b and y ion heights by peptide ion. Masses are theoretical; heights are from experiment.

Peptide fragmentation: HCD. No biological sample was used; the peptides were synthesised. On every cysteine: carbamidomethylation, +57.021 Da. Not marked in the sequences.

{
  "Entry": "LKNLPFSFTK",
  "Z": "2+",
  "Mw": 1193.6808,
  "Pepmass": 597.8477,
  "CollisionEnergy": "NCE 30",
  "mzs": [147.1128, 242.1863, 248.1605, 356.2292, 395.2289, 469.3133, 482.2609, 541.3057, 629.3293, 713.4344, 726.3821, 800.4665, 839.4662, 947.5349, 1048.5826, 1081.6040],
  "intensities": [9, 3, 9, 40, 5, 24, 10, 16, 3, 2, 100, 3, 91, 4, 3, 9],
  "ann": ["y1+", "b2+", "y2+", "b3+", "y3+", "b4+", "y4+", "y9++", "y5+", "b6+", "y6+", "b7+", "y7+", "b8+", "b9+", "y9+"]
}

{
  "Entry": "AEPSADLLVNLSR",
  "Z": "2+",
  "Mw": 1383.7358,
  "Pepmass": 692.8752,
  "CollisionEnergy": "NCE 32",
  "mzs": [175.1190, 201.0870, 262.1510, 375.2350, 489.2780, 588.3464, 592.8353, 701.4304, 814.5145, 929.5414, 1000.5786, 1087.6106, 1184.6633],
  "intensities": [7, 19, 9, 6, 35, 62, 100, 57, 34, 39, 40, 46, 37],
  "ann": ["y1+", "b2+", "y2+", "y3+", "y4+", "y5+", "y11++", "y6+", "y7+", "y8+", "y9+", "y10+", "y11+"]
}

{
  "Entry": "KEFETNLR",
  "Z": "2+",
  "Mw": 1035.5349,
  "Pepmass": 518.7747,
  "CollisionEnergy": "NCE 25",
  "mzs": [258.1448, 503.2936, 632.3362, 779.4046, 908.4472],
  "intensities": [14, 29, 21, 100, 86],
  "ann": ["b2+", "y4+", "y5+", "y6+", "y7+"]
}

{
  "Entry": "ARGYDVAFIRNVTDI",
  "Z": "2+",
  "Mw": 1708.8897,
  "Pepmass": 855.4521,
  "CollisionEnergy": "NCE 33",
  "mzs": [132.1019, 228.1455, 247.1288, 348.1765, 448.2303, 563.2573, 575.3118, 632.3333, 662.3256, 681.8675, 717.3890, 732.3913, 733.3628, 789.9048, 830.4730, 880.4312, 977.5414, 993.5153, 1048.5786, 1147.6470, 1262.6740, 1482.7587],
  "intensities": [2, 8, 2, 2, 2, 54, 11, 8, 5, 2, 4, 6, 7, 100, 4, 11, 6, 6, 10, 29, 5, 10],
  "ann": ["y1+", "b2+", "y2+", "y3+", "b4+", "b5+", "b10++", "b11++", "b6+", "b12++", "y6+", "b13++", "b7+", "b14++", "y7+", "b8+", "y8+", "b9+", "y9+", "y10+", "y11+", "y13+"]
}

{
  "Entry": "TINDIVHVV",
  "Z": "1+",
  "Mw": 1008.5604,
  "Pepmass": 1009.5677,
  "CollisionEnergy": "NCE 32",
  "mzs": [215.1390, 217.1547, 329.1819, 354.2136, 444.2089, 453.2820, 557.2930, 566.3661, 656.3614, 793.4203, 795.4359, 892.4887],
  "intensities": [23, 4, 6, 100, 86, 26, 38, 4, 29, 98, 5, 65],
  "ann": ["b2+", "y2+", "b3+", "y3+", "b4+", "y4+", "b5+", "y5+", "b6+", "b7+", "y7+", "b8+"]
}

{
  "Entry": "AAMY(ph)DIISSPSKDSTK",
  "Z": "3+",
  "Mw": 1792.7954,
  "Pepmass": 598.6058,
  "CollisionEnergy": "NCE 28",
  "mzs": [143.0815, 147.1128, 248.1605, 335.1925, 381.7032, 425.2193, 450.2195, 468.7353, 517.1517, 525.2773, 578.3144, 581.8193, 632.1786, 639.3328, 665.3464, 745.2626, 760.8477, 762.3992, 826.3679, 849.4312, 861.8864, 936.4633, 1049.5474, 1162.6313],
  "intensities": [29, 13, 2, 10, 31, 11, 6, 15, 3, 12, 2, 10, 15, 17, 8, 19, 51, 58, 100, 26, 19, 66, 17, 2],
  "ann": ["b2+", "y1+", "y2+", "y3+", "y7++", "y8++", "y4+", "y9++", "b4+", "y10++", "y5+", "y11++", "b5+", "y12++", "y6+", "b6+", "y13++", "y7+", "y14++", "y8+", "y15++", "y9+", "y10+", "y11+"]
}

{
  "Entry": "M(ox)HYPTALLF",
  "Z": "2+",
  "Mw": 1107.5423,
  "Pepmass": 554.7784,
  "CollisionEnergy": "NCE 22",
  "mzs": [166.0863, 279.1703, 285.1016, 359.1549, 392.2544, 415.6969, 448.1649, 472.2390, 481.2607, 646.2654, 717.3025, 830.3865, 943.4706],
  "intensities": [29, 31, 1, 3, 1, 45, 6, 29, 4, 2, 22, 100, 28],
  "ann": ["y1+", "y2+", "b2+", "b6++", "y3+", "b7++", "b3+", "b8++", "y8++", "b5+", "b6+", "b7+", "b8+"]
}

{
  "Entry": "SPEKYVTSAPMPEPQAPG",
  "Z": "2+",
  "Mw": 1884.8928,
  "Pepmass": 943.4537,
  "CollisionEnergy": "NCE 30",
  "mzs": [173.0921, 185.0921, 244.1292, 314.1347, 442.2296, 469.2405, 605.2930, 695.3359, 704.3614, 709.3370, 805.4091, 857.4113, 892.4411, 923.4291, 963.4782, 994.4662, 1060.5310, 1191.5714, 1417.6667, 1713.8153],
  "intensities": [100, 6, 34, 8, 11, 73, 15, 30, 26, 2, 18, 4, 12, 22, 42, 9, 4, 30, 22, 4],
  "ann": ["y2+", "b2+", "y3+", "b3+", "b4+", "y5+", "b5+", "y7+", "b6+", "b13++", "b7+", "b16++", "b8+", "y9+", "b9+", "y10+", "b10+", "b11+", "b13+", "b16+"]
}

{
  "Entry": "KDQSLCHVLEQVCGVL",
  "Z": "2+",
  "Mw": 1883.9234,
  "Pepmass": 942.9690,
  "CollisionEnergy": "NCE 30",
  "mzs": [132.1019, 231.1703, 244.1292, 288.1918, 372.1878, 448.2224, 459.2198, 484.7346, 541.2766, 547.2908, 572.3038, 605.7979, 669.8271, 675.3494, 719.3614, 732.3345, 799.3767, 804.3920, 821.4080, 827.8875, 869.3934, 877.4216, 917.4761, 968.4619, 1081.5459, 1153.6034, 1210.5885, 1313.6340, 1338.6471, 1437.7155],
  "intensities": [3, 8, 8, 3, 5, 31, 3, 9, 14, 7, 10, 29, 100, 5, 69, 9, 43, 4, 3, 86, 29, 90, 2, 46, 29, 4, 24, 3, 17, 15],
  "ann": ["y1+", "y2+", "b2+", "y3+", "b3+", "y4+", "b4+", "b8++", "b9++", "y5+", "b5+", "b10++", "b11++", "y6+", "b12++", "b6+", "b13++", "y7+", "y14++", "b14++", "b7+", "b15++", "y8+", "b8+", "b9+", "y10+", "b10+", "y11+", "b11+", "b12+"]
}

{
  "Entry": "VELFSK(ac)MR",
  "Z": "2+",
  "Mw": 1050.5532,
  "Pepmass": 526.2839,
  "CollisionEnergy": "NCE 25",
  "mzs": [175.1190, 229.1183, 306.1594, 342.2024, 355.6863, 412.2284, 476.2650, 476.7497, 489.2708, 563.2970, 710.3654, 746.4083, 823.4495, 952.4921],
  "intensities": [5, 93, 7, 28, 5, 21, 9, 3, 3, 49, 71, 1, 100, 14],
  "ann": ["y1+", "b2+", "y2+", "b3+", "y5++", "y6++", "y3+", "y7++", "b4+", "y4+", "y5+", "b6+", "y6+", "y7+"]
}

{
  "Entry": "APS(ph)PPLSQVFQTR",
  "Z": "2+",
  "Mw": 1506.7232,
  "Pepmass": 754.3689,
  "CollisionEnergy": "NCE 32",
  "mzs": [169.0972, 175.1190, 276.1666, 336.0955, 404.2252, 538.2984, 551.2936, 586.8248, 650.3621, 718.8503, 778.4206, 865.4526, 978.5367, 1075.5895, 1172.6422, 1339.6406],
  "intensities": [8, 10, 6, 11, 6, 13, 13, 100, 16, 2, 17, 37, 44, 54, 29, 2],
  "ann": ["b2+", "y1+", "y2+", "b3+", "y3+", "y9++", "y4+", "y10++", "y5+", "y12++", "y6+", "y7+", "y8+", "y9+", "y10+", "y11+"]
}

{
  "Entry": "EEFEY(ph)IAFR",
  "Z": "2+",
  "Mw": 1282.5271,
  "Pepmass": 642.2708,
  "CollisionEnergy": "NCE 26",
  "mzs": [175.1190, 259.0925, 322.1874, 393.2245, 406.1609, 439.6940, 506.3085, 513.2283, 535.2035, 577.7495, 749.3382, 778.2332, 878.3808, 1025.4492],
  "intensities": [13, 26, 25, 39, 3, 13, 38, 100, 2, 2, 65, 2, 45, 53],
  "ann": ["y1+", "b2+", "y2+", "y3+", "b3+", "y6++", "y4+", "y7++", "b4+", "y8++", "y5+", "b5+", "y6+", "y7+"]
}